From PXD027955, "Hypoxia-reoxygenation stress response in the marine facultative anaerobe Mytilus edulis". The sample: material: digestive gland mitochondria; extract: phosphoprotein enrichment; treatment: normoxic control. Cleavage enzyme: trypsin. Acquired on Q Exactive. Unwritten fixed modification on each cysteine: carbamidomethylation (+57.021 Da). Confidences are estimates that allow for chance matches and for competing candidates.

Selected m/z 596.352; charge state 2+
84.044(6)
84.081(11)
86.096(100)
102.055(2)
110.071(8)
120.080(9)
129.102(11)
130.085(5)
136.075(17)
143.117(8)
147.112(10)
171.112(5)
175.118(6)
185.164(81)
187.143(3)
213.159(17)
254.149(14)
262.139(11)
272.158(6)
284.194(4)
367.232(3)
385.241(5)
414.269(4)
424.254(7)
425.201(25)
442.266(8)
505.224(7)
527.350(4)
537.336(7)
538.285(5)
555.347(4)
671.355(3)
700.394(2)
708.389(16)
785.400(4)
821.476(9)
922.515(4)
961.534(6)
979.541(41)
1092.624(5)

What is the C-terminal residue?
K (lysine).

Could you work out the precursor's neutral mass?
1190.689 Da, where the mass equals 2 times (m/z − 1.00728).

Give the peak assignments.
{"y1+ +K": 147.112, "y2+ +D": 262.139, "y3+ +Y": 425.201, "y4+ +I": 538.285, "y6+ +LG": 708.389, "y7+ +L": 821.476, "y8+ +T": 922.515, "y9+ +G": 979.541, "y10+ +I": 1092.624, "b2+ +VI": 213.159, "y1-H2O+": 129.102, "y1-NH3+": 130.085, "y9-H2O+": 961.534, "a2+": 185.164, "internal IG-CO": 143.117, "internal IG": 171.112, "internal IGT-H2O": 254.149, "internal IGT": 272.158, "internal LLG": 284.194, "internal IGTL": 385.241, "immonium K-NH3": 84.081, "immonium L/I": 86.096, "immonium Y": 136.075}

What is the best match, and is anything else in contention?
VIGTLLGIYDK
Probability correct: 99%

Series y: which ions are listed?
y1, y2, y3, y4, y6, y7, y8, y9 and y10.

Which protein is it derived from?
Eukaryotic translation initiation factor 3 subunit F (MEDL_10729, A0A8S3QMD8), residues 31 to 41.

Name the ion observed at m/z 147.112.
m/z 147.112 is y1+: the last residue (K), charge 1+.